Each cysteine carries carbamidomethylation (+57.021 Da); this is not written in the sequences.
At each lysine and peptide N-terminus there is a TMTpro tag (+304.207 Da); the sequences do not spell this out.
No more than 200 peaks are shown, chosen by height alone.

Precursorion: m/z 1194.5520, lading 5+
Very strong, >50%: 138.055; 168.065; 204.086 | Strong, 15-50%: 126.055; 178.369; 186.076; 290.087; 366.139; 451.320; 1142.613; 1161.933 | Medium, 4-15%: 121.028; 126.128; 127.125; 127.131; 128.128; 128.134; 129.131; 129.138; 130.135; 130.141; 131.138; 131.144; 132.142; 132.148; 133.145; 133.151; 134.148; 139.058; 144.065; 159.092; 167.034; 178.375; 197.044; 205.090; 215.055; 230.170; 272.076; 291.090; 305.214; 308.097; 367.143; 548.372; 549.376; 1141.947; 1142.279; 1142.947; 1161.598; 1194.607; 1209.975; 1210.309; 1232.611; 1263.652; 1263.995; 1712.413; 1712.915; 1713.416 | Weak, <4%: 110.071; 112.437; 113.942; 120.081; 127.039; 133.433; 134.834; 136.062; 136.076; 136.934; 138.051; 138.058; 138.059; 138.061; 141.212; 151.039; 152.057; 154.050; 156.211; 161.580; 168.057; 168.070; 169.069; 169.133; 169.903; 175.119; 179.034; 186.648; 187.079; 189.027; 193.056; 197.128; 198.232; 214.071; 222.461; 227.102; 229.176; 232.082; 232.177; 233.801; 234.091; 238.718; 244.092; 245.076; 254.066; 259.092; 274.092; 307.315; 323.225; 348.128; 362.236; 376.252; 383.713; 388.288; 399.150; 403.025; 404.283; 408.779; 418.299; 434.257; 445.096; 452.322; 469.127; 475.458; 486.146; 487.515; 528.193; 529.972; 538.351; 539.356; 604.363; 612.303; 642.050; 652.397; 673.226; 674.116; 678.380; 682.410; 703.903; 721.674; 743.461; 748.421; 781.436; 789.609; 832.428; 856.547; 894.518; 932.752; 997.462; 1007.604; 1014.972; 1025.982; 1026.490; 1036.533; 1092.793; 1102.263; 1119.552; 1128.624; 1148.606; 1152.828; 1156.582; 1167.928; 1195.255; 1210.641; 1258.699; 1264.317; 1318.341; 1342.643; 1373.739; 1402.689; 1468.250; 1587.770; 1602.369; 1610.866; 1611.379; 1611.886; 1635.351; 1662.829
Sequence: AFENVTDLQWLILDHNLLENSK with an N-glycan of about 2748 Da, composition not settled (90%)
Assignments: 451.320 -> y1, 538.351 -> y2, 652.397 -> y3, 781.436 -> y4, 894.518 -> y5, 1007.604 -> y6, 1258.699 -> y8, 1373.739 -> y9, 376.252 -> b1, 138.055 -> ox HexNAc fragment, 144.065 -> ox HexNAc fragment, 168.065 -> ox HexNAc-2H2O, 186.076 -> ox HexNAc-H2O, 204.086 -> ox HexNAc, 290.087 -> ox NeuGc-H2O, 308.097 -> ox NeuGc, 366.139 -> ox HexHexNAc, 528.193 -> ox Hex2HexNAc, 1141.947 -> Y1+++, 1263.652 -> Y3+++, 1610.866 -> Y0++, 1712.413 -> Y1++, 244.092 -> internal EN, 110.071 -> immonium H, 120.081 -> immonium F, 159.092 -> immonium W, 305.214 -> cleaved tag, 126.128 -> tag reporter, 127.125 -> tag reporter, 127.131 -> tag reporter, 128.128 -> tag reporter, 128.134 -> tag reporter, 129.131 -> tag reporter, 129.138 -> tag reporter, 130.135 -> tag reporter, 130.141 -> tag reporter, 131.138 -> tag reporter, 131.144 -> tag reporter, 132.142 -> tag reporter, 132.148 -> tag reporter, 133.145 -> tag reporter, 133.151 -> tag reporter, 134.148 -> tag reporter, 169.069 -> ox HexNAc-2H2O 13C, 187.079 -> ox HexNAc-H2O 13C, 205.090 -> ox HexNAc 13C, 291.090 -> ox NeuGc-H2O 13C, 367.143 -> ox HexHexNAc 13C, 452.322 -> y1 13C, 1142.279 -> Y1+++ 13C, 1142.613 -> Y1+++ 13C2, 1142.947 -> Y1+++ 13C3, 1263.995 -> Y3+++ 13C, 1611.379 -> Y0++ 13C, 1611.886 -> Y0++ 13C2, 1712.915 -> Y1++ 13C, 1713.416 -> Y1++ 13C2

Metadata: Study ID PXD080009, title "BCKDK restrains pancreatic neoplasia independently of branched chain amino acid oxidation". The sample originates from Mus musculus. Experimental condition: material: pancreas tissue; extract: phosphopeptide enrichment (Fe-NTA). Protease used: trypsin. These are HCD spectra acquired on Orbitrap Fusion Lumos.